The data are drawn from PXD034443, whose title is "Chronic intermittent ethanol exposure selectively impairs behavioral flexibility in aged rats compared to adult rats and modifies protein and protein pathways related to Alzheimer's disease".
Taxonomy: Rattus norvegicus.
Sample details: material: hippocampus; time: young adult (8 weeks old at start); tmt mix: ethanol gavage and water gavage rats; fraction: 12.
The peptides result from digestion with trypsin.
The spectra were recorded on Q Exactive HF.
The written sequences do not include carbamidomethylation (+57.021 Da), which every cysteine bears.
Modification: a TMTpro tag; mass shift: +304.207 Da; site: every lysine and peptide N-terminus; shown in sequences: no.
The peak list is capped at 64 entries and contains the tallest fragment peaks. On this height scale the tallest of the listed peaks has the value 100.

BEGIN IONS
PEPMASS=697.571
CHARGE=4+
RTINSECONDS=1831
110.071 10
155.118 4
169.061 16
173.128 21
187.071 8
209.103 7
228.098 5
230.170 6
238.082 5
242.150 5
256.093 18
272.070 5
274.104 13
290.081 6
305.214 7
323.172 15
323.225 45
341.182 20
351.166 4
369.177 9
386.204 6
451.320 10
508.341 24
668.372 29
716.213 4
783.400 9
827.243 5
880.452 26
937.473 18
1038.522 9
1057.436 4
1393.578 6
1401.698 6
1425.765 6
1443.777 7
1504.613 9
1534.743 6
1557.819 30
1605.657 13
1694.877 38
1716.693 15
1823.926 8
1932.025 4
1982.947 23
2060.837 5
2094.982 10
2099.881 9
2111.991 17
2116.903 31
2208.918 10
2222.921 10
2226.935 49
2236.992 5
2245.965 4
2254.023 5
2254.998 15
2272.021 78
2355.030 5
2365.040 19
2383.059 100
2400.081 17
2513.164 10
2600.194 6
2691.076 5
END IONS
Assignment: EGSLQCECEHNTTGPDCGK, 90%
Chemical formula: C99[13C]14H181N29[15N]4O42S3; Share of listed intensity explained: 15%; Cleavages seen: 7 of 18; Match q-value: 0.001; Source protein: Netrin G2 (Ntng2, A0A8I5ZVI0); Position in protein: 300-318; Precursor neutral mass: 2786.255 Da
Fragment matches:
668.372	y3
880.452	y5
508.341	y2
937.473	y6
451.320	y1
110.071	immonium H
783.400	y4
1038.522	y7
305.214	intact tag